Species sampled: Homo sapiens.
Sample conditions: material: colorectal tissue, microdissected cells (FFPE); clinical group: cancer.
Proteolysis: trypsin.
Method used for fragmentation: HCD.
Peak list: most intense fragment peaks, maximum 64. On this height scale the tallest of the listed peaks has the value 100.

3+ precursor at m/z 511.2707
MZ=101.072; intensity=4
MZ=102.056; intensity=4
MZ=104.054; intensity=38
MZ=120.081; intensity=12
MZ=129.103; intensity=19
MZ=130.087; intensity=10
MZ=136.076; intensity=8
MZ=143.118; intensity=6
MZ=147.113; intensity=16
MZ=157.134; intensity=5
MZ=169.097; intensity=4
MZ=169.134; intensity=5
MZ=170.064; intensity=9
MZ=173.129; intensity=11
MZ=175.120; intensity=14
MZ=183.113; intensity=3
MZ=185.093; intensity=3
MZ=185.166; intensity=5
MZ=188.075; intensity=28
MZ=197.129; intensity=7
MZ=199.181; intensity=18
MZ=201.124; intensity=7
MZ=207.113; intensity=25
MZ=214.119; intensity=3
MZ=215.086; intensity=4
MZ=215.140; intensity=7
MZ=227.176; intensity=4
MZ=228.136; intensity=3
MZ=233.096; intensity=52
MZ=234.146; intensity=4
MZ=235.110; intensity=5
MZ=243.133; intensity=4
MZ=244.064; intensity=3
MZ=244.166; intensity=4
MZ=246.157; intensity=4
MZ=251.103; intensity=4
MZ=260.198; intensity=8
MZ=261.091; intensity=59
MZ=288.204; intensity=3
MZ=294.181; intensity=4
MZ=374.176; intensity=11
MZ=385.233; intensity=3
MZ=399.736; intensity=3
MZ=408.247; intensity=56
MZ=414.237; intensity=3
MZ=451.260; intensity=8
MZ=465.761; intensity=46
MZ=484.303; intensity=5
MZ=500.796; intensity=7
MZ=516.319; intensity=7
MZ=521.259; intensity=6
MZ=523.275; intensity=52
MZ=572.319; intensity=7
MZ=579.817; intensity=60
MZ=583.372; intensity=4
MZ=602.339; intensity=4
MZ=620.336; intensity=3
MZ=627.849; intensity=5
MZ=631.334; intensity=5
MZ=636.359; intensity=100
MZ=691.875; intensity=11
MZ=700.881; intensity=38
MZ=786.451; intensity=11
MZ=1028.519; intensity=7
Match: MELIDDNTVVRAR
Confidence: 0.99
Modified residues: none
Calculated mass: 1530.7824 Da
Mass error: +5.1 ppm
Organism: Homo sapiens
Observed mass: 1530.790 Da
Stretches of unproven order: N7-R11
Peak labels:
636.359: y11++
579.817: y10++
261.091: b2
408.247: y7++
233.096: a2
523.275: y9++
465.761: y8++
700.881: y12++
104.054: immonium M
199.181: internal-LI-CO
175.120: y1
374.176: b3
691.875: y12-H2O++
173.129: internal-TV-CO
201.124: internal-TV
1028.519: y9-NH3
215.140: internal-EL-CO
484.303: y4-NH3
627.849: y11-NH3++
227.176: internal-LI
102.056: immonium E
583.372: y5-NH3
246.157: y2
243.133: internal-EL
414.237: internal-NTVV
183.113: internal-TV-H2O
385.233: y3-NH3
399.736: y7-NH3++